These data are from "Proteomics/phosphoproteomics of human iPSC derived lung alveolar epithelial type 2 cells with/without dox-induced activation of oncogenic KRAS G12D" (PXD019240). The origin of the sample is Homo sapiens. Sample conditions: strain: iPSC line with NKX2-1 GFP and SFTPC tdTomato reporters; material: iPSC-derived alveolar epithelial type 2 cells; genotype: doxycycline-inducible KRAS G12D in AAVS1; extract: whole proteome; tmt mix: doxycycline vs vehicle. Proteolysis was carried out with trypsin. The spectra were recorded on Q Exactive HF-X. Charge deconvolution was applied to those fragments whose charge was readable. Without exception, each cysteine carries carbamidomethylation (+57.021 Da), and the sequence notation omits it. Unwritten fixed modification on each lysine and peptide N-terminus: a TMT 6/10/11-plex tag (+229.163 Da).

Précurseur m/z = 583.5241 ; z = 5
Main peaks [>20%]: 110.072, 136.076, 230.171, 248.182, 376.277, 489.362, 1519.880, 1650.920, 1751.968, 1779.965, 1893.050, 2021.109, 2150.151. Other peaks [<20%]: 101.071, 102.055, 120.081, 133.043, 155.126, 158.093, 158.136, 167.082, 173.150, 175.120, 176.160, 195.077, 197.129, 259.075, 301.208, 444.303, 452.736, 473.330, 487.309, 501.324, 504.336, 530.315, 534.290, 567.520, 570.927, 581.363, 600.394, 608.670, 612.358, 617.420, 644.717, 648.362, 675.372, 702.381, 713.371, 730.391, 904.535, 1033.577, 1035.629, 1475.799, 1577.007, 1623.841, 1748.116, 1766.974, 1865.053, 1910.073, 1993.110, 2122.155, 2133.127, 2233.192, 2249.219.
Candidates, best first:
1) AMKDEEKMEIQEM[Oxidation]QLK, 60%
2) AMKDEEKMELQEM[Oxidation]QLK, 35%
These differ only by I and L, which have the same mass.
Precursor neutral mass: 2912.584 Da
Assignments, assuming the first: 1779.97 is b9 | 376.28 is y1 | 230.17 is cleaved tag | 2021.11 is b11 | 1893.05 is b10 | 1751.97 is a9 | 1650.92 is b8 | 2150.15 is b12 | 489.36 is y2 | 1519.88 is b7 | 1993.11 is a11 | 904.54 is b4 | 600.39 is y3-NH3 | 617.42 is y3 | 1865.05 is a10 | 2122.16 is a12 | 101.07 is Imm-Q | 2233.19 is b13-CH4SO | 102.06 is Imm-E | 1033.58 is b5 | 2133.13 is b12-NH3 | 487.31 is internal EK | 301.21 is b1